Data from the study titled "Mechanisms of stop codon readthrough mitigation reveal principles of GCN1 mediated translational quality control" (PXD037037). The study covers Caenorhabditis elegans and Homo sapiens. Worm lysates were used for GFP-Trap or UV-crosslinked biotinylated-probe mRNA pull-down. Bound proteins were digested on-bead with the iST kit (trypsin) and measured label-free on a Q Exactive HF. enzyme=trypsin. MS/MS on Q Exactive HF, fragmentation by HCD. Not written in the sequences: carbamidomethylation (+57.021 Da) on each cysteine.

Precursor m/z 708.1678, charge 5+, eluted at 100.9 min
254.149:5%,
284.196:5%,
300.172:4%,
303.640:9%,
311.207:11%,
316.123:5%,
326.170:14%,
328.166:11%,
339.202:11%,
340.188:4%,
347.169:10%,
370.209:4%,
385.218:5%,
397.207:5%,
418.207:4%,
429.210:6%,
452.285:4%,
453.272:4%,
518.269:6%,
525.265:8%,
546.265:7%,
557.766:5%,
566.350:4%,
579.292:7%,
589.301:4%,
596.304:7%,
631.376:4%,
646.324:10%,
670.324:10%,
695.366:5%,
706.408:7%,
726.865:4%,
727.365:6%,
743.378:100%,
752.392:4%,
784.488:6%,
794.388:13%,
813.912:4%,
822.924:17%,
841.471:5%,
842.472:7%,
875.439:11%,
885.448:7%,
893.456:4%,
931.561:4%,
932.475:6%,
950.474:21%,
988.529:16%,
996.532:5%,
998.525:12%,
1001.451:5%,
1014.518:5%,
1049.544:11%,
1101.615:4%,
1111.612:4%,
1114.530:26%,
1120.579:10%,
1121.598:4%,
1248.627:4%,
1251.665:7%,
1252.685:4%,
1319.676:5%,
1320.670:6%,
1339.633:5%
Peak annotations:
385.218 y3 +HTK
579.292 y5 +GH
794.388 y7 +SQ
893.456 y8 +V
950.474 y9 +G
1049.544 y10 +V
1120.579 y11 +A
1319.676 y13 +AQ
822.924 y16²⁺ +PEV
1001.451 b8
1114.530 b9 +L
557.766 b9²⁺
1339.633 b12 +PAG
670.324 b12²⁺
726.865 b13²⁺ +I
875.439 y8-H2O
813.912 y16-H2O²⁺
695.366 p-CH4SO⁵⁺
284.196 internal-GIL
326.170 internal-VPE
328.166 internal-PMV
339.202 internal-QLP
370.209 internal-QQL
397.207 internal-PEVA
452.285 internal-PAGIL
525.265 internal-PEVAQ
596.304 internal-PEVAQA
727.365 b13²⁺ isotope
1320.670 y13 isotope
Best match: M(ox)PYLSHQQLPAGILPMVPEVAQAVGVSQGHHTK (probable, 90%)
Modifications: oxidation on M1; Formula: C157H250N44O45S2; Matched intensity: 45%
Probable co-eluting peptide: NSNILEDLETLR, 2+, precursor 708.87. Ions: b3 316.123, b4 429.210, y5 631.376, y8 988.529, y9 1101.615